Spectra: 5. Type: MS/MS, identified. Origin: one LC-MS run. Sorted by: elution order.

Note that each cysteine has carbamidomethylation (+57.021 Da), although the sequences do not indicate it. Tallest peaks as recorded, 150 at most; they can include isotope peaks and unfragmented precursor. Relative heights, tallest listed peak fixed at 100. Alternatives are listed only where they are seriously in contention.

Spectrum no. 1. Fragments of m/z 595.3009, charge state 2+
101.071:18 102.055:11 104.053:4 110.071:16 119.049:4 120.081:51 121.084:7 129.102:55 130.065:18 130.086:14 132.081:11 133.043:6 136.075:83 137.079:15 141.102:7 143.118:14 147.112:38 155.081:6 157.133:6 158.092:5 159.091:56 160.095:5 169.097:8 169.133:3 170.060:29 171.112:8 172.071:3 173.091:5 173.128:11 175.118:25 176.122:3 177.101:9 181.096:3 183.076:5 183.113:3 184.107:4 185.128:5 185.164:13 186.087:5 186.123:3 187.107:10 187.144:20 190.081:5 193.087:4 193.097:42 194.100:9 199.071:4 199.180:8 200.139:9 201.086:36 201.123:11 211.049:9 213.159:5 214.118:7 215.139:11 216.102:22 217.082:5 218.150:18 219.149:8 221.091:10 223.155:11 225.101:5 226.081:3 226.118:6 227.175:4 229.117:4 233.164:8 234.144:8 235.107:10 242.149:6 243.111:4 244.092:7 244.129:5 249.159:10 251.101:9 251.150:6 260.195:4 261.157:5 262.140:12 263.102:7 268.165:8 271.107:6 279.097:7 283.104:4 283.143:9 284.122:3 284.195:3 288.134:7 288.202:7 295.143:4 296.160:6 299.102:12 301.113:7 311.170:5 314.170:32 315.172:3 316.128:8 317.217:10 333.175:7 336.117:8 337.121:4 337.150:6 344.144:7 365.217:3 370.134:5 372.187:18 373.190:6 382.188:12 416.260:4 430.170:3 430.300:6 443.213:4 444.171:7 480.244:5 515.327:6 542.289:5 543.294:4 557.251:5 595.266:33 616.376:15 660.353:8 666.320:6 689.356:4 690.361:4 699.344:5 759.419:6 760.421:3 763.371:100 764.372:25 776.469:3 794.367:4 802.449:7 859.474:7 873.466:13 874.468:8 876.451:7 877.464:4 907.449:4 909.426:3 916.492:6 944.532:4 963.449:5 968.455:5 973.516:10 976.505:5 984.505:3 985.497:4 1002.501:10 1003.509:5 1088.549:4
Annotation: y1 147.11, y2 218.15, y3 317.22, y4 430.30, y6 660.35, y7 759.42, y8 873.47, y9 1002.50, b2 316.13, b3 430.17, y1-H2O 129.10, y1-NH3 130.09, y2-H2O 200.14, y2-NH3 201.12, y9-H2O 984.51, a2 288.13, imm(E) 102.06, imm(W) 159.09, imm(W) isotope 160.10, y7 isotope 760.42, y8 isotope 874.47, y9 isotope 1003.51
Proposed peptide: WENVDDIVAK with an M+1 precursor
Certainty: 99%
Alternatives: none
PTMs: none; Protein: Microtubule-actin cross-linking factor 1-like (LOC116304392, A0A6P8IUX8); Residues whose order the peaks leave open: none

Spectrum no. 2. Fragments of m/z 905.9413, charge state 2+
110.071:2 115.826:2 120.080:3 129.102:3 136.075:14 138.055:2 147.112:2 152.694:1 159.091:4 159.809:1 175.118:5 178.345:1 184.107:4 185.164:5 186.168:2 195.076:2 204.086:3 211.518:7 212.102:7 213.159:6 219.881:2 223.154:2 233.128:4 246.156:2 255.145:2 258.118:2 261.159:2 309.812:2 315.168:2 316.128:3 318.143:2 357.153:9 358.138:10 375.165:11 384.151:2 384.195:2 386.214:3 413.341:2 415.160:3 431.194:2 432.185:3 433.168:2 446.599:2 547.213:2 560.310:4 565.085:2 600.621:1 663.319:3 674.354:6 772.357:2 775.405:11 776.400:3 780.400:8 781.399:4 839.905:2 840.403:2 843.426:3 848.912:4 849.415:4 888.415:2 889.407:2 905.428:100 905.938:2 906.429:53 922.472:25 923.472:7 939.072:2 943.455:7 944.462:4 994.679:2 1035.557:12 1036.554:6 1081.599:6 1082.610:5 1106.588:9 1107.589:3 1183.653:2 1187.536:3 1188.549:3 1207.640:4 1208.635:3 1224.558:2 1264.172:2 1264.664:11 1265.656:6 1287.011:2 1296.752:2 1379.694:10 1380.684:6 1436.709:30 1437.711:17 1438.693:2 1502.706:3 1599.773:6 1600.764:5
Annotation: y1 175.12, y2 246.16, y6 560.31, y7 674.35, y8 775.41, y9 922.47, y10 1035.56, y11 1106.59, y12 1207.64, y13 1264.66, y14 1379.69, y15 1436.71, y16 1599.77, y17 2+ 848.91, b2 212.10, b3 375.17, b4 432.19, b5 547.21, b9 889.41, y17-H2O 2+ 839.91, y17-NH3 2+ 840.40, b2-NH3 195.08, b3-H2O 357.15, b3-NH3 358.14, b4-NH3 415.16, a2 184.11, precursor 2+ 905.94, int. IF 261.16, int. SGAV 315.17, int. PYG 318.14, int. PYGN(+0.98) 433.17, imm(F) 120.08, imm(Y) 136.08, y17 2+ isotope 849.42, y9 isotope 923.47, y10 isotope 1036.55, y11 isotope 1107.59, y12 isotope 1208.64, y13 isotope 1265.66, y15 isotope 1437.71, y16 isotope 1600.76
Proposed peptide: NPYGN(+0.98)GTAIFTNSGAVAR
Certainty: 99%
Alternatives: none
PTMs: deamidation on N5; Precursor mass error: +1.9 ppm; Protein: methylmalonate-semialdehyde dehydrogenase (CoA acylating) (LOC116297478, A0A6P8IA40); Residues whose order the peaks leave open: S13-V16

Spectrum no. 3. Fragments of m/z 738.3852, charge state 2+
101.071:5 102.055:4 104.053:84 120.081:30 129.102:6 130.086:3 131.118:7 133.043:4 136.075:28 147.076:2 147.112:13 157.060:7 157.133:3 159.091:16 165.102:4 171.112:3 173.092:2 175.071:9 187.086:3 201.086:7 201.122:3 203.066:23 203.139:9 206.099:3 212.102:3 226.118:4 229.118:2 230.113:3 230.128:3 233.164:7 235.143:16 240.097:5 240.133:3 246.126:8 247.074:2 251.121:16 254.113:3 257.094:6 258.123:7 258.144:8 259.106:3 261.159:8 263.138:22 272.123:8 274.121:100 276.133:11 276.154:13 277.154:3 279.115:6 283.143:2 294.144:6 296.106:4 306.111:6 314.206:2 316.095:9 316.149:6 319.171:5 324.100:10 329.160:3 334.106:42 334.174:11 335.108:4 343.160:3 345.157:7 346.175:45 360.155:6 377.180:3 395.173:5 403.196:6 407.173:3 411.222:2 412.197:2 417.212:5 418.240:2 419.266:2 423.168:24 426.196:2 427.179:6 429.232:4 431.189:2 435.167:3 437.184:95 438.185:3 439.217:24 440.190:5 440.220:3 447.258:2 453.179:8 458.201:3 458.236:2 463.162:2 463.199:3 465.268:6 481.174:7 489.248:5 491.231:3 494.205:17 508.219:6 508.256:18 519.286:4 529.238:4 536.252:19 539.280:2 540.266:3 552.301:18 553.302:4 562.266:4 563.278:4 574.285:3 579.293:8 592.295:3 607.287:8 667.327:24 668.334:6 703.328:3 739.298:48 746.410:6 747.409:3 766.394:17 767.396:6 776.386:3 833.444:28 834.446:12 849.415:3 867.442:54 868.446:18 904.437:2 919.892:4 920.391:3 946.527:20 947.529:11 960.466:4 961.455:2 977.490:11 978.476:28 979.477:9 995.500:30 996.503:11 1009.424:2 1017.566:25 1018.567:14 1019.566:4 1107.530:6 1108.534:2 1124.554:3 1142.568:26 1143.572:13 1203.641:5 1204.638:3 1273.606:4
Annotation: y3 319.17, y4 418.24, y5 519.29, y7 746.41, y8 833.44, y9 946.53, y10 1017.57, y11 1203.64, b2 201.09, b3 272.12, b4 458.20, b5 529.24, b3-H2O 254.11, b4-H2O 440.19, a1 102.06, a2 173.09, imm(W) 159.09, y7 isotope 747.41, y8 isotope 834.45, y9 isotope 947.53, y10 isotope 1018.57, y10 2nd isotope 1019.57, y11 isotope 1204.64
Proposed peptide: EAAWAISNLTVSGR with an M+1 precursor
Certainty: 90%
Alternatives: none
PTMs: none; Protein: Importin subunit alpha (LOC116286811, A0A6P8H922); Residues whose order the peaks leave open: E1-A2, N8-L9, S12-R14

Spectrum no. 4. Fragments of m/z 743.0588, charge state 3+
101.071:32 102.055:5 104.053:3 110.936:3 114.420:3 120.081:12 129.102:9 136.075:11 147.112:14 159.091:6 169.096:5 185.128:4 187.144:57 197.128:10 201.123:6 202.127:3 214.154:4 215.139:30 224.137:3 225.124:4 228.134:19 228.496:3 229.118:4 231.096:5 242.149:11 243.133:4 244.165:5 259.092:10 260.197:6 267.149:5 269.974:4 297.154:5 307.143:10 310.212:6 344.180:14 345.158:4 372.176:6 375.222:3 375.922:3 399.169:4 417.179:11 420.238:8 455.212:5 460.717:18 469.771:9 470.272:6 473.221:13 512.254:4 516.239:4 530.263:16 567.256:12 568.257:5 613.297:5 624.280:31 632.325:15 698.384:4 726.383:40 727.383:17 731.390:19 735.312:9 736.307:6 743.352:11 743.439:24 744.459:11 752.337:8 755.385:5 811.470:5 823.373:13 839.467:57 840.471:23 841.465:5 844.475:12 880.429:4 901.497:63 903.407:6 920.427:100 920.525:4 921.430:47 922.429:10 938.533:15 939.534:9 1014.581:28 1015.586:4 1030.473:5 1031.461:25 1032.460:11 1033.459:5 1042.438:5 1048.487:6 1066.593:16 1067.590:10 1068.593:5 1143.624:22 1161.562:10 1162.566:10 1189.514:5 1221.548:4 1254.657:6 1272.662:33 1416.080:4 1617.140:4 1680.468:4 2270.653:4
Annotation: y1 147.11, y2 307.14, y4 567.26, y5 624.28, y6 752.34, y7 823.37, y8 920.43, y8 2+ 460.72, y9 1048.49, y10 1161.56, y1-H2O 129.10, y6-NH3 735.31, y8-NH3 903.41, y9-NH3 1031.46, int. QPA 297.15, int. PVL 310.21, imm(Q) 101.07, imm(M) 104.05, imm(Y) 136.08, y4 isotope 568.26, y8 isotope 921.43, y8 2nd isotope 922.43, y9-NH3 isotope 1032.46, y9-NH3 2nd isotope 1033.46, y10 isotope 1162.57
Proposed peptide: IPMTAPVLNQIQPAQGPYCK with an M+1 precursor
Certainty: 85%
Alternatives: none
PTMs: only the fixed ones; Protein: Ubiquinone biosynthesis monooxygenase COQ6, mitochondrial-like (LOC116287572, A0A6P8HBQ5); Residues whose order the peaks leave open: I1-Q10, P17-Y18

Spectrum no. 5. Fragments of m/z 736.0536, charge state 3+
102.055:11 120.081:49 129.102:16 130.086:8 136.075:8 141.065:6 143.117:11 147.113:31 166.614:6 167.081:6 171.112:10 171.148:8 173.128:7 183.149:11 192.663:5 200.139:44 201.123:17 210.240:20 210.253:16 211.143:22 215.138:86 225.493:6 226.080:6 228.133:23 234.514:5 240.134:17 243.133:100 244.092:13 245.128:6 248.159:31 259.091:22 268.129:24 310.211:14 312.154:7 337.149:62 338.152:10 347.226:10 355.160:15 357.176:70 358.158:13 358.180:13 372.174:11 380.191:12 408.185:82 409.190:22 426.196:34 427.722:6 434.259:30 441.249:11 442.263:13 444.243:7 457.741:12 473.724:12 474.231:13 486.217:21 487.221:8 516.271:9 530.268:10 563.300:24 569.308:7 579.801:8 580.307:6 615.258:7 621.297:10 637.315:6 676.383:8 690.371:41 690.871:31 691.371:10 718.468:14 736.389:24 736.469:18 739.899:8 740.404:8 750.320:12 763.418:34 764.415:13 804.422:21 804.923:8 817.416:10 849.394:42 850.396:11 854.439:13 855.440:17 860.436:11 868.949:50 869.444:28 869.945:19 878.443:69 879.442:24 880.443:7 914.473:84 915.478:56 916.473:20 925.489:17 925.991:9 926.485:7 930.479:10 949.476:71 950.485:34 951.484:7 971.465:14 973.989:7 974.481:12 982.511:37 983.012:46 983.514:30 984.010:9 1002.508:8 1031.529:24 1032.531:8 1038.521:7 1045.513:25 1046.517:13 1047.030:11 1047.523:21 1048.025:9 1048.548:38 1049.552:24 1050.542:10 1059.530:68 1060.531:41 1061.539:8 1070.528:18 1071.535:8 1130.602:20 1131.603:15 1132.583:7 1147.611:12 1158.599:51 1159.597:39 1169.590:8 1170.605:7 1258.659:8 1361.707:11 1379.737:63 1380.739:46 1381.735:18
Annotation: y1 147.11, y2 248.16, y3 347.23, y4 434.26, y5 563.30, y6 676.38, y7 763.42, y8 878.44, y9 949.48, y10 1048.55, y11 1147.61, y15 2+ 804.42, y16 2+ 868.95, y17 2+ 925.49, y18 2+ 982.51, b2 243.13, b3 357.18, b6 750.32, b7 849.39, b9 1059.53, b10 1158.60, y1-H2O 129.10, y1-NH3 130.09, y8-H2O 860.44, y10-NH3 1031.53, y18-NH3 2+ 973.99, y19-NH3 2+ 1038.52, a2 215.14, a10 1130.60, int. VA-CO 143.12, int. VA 171.11, int. SI-CO 173.13, int. PL-CO 183.15, int. NI-CO 200.14, int. SI 201.12, int. PL 211.14, int. EN-H2O 226.08, int. NI 228.13, int. EN 244.09, int. VPL 310.21, int. ENIE 486.22, imm(E) 102.06, b3 isotope 358.18, int. ENIE isotope 487.22, y7 isotope 764.42, y15 2+ isotope 804.92, b7 isotope 850.40, y16 2+ isotope 869.44, y16 2+ 2nd isotope 869.95, y8 isotope 879.44, y8 2nd isotope 880.44, y17 2+ isotope 925.99, y17 2+ 2nd isotope 926.49, y9 isotope 950.49, y9 2nd isotope 951.48, y18 2+ isotope 983.01, y18 2+ 2nd isotope 983.51, y18 2+ 3rd isotope 984.01, y10-NH3 isotope 1032.53, y10 isotope 1049.55, b9 isotope 1060.53, b9 2nd isotope 1061.54, a10 isotope 1131.60, b10 isotope 1159.60
Proposed peptide: IENIEEVPLVVADSIESVTK plus a sodium ion in place of a proton (+21.982 Da), site not determined
Certainty: 90%
Alternatives: none
Protein: 60S ribosomal protein L4-like (LOC116300912, A0A6P8IGA8)

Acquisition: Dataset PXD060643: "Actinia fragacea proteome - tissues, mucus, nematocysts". The sample is from Actinia fragacea. The sample: material: nematocysts; extract: SDT buffer protein extract, trypsin digest. Proteins were proteolysed with trypsin. Measured on Q Exactive HF.